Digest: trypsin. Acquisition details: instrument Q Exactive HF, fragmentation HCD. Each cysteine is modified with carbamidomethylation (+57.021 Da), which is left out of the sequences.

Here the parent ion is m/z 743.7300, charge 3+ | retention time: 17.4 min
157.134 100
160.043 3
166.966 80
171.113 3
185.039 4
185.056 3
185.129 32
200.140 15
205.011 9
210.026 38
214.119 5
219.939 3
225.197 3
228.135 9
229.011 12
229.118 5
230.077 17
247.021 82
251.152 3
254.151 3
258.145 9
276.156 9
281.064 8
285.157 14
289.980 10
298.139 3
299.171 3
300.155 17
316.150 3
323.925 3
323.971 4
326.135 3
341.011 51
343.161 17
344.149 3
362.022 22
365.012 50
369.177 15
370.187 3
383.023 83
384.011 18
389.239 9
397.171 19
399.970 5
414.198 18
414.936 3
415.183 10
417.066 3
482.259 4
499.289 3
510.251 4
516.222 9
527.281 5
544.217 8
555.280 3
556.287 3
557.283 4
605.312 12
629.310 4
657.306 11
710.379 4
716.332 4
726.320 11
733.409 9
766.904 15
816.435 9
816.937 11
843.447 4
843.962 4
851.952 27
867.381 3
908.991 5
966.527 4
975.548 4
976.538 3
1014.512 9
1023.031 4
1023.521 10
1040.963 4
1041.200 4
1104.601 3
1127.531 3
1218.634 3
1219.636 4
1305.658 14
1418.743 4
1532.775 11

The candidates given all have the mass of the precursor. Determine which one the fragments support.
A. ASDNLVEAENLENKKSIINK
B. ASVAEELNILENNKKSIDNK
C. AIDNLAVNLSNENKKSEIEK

The answer is C, AIDNLAVNLSNENKKSEIEK.

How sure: 0.99
Peak annotations:
157.134 a2
185.129 b2
258.145 y2-H2O
276.156 y2
285.157 internal AVN
299.171 internal NLA
300.155 b3
343.161 internal IDN
389.239 y3
397.171 b4-NH3
414.198 b4
499.289 a5
510.251 b5-NH3
527.281 b5
605.312 y5
733.409 y6
766.904 y13++
816.435 y14++
816.937 y14++ isotope
843.447 y15-NH3++
851.952 y15++
975.548 y8
1014.512 y18-NH3++
1023.031 y18++
1104.601 y9
1218.634 y10
1219.636 y10 isotope
1305.658 y11
1418.743 y12
1532.775 y13